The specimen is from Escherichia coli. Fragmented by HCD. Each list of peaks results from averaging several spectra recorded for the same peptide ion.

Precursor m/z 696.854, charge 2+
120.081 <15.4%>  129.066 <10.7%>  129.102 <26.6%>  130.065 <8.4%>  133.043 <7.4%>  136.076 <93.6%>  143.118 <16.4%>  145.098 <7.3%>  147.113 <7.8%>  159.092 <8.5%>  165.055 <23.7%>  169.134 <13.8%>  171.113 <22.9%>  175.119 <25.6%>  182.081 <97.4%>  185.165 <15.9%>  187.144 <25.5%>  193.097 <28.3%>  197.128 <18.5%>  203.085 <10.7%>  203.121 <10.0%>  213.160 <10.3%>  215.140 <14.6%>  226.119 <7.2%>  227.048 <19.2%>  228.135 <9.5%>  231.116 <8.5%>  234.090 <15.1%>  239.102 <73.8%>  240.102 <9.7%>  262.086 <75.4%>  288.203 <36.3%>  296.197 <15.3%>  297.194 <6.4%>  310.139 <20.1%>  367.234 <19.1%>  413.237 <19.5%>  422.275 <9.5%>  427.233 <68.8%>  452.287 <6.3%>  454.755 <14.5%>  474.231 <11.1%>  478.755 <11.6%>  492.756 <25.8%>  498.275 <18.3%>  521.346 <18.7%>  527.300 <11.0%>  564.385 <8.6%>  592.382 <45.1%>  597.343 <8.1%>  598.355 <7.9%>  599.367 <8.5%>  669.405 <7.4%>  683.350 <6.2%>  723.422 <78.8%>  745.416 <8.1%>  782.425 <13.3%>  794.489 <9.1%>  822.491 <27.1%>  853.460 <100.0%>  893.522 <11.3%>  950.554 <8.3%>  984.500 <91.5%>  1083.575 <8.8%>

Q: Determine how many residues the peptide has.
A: Residues: 13.

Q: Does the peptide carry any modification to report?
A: Yes, as follows: carbamidomethylation on C2.

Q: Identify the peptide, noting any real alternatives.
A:
1. TC(+57.02)PKPVVAMVAGY (prob. 99%)

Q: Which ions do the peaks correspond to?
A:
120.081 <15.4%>[?]  129.066 <10.7%>[int(AG)]  129.102 <26.6%>[?]  130.065 <8.4%>[?]  133.043 <7.4%>[imm(C(cam))]  136.076 <93.6%>[imm(Y)]  143.118 <16.4%>[int(VA-CO)]  145.098 <7.3%>[?]  147.113 <7.8%>[?]  159.092 <8.5%>[?]  165.055 <23.7%>[?]  169.134 <13.8%>[int(PV-CO)]  171.113 <22.9%>[int(VA)]  175.119 <25.6%>[?]  182.081 <97.4%>[y1]  185.165 <15.9%>[?]  187.144 <25.5%>[?]  193.097 <28.3%>[?]  197.128 <18.5%>[int(PV)]  203.085 <10.7%>[int(AM)]  203.121 <10.0%>[int(MV-CO)]  213.160 <10.3%>[?]  215.140 <14.6%>[?]  226.119 <7.2%>[?]  227.048 <19.2%>[?]  228.135 <9.5%>[int(VAG)]  231.116 <8.5%>[int(MV)]  234.090 <15.1%>[a2]  239.102 <73.8%>[y2]  240.102 <9.7%>[y2 13C]  262.086 <75.4%>[b2]  288.203 <36.3%>[?]  296.197 <15.3%>[int(PVV)]  297.194 <6.4%>[int(PVV) 13C]  310.139 <20.1%>[y3]  367.234 <19.1%>[int(PVVA)]  413.237 <19.5%>[?]  422.275 <9.5%>[int(PKPV)]  427.233 <68.8%>[b8^2+]  452.287 <6.3%>[?]  454.755 <14.5%>[?]  474.231 <11.1%>[?]  478.755 <11.6%>[?]  492.756 <25.8%>[b9^2+]  498.275 <18.3%>[int(PVVAM)]  521.346 <18.7%>[int(PKPVV)]  527.300 <11.0%>[?]  564.385 <8.6%>[?]  592.382 <45.1%>[int(PKPVVA)]  597.343 <8.1%>[int(PVVAMV)]  598.355 <7.9%>[?]  599.367 <8.5%>[?]  669.405 <7.4%>[?]  683.350 <6.2%>[b6]  723.422 <78.8%>[?]  745.416 <8.1%>[?]  782.425 <13.3%>[b7]  794.489 <9.1%>[?]  822.491 <27.1%>[?]  853.460 <100.0%>[b8]  893.522 <11.3%>[?]  950.554 <8.3%>[?]  984.500 <91.5%>[b9]  1083.575 <8.8%>[b10]

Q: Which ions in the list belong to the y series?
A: y1, y2 and y3.

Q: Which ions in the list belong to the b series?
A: b2, b6, b7, b8, b9 and b10.

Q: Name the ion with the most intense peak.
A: For m/z 853.460, the assignment is b8: the first 8 residues (TCPKPVVA), charge 1+.

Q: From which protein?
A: 1,4-dihydroxy-2-naphthoyl-CoA synthase (menB, P0ABU0), residues 117 to 129.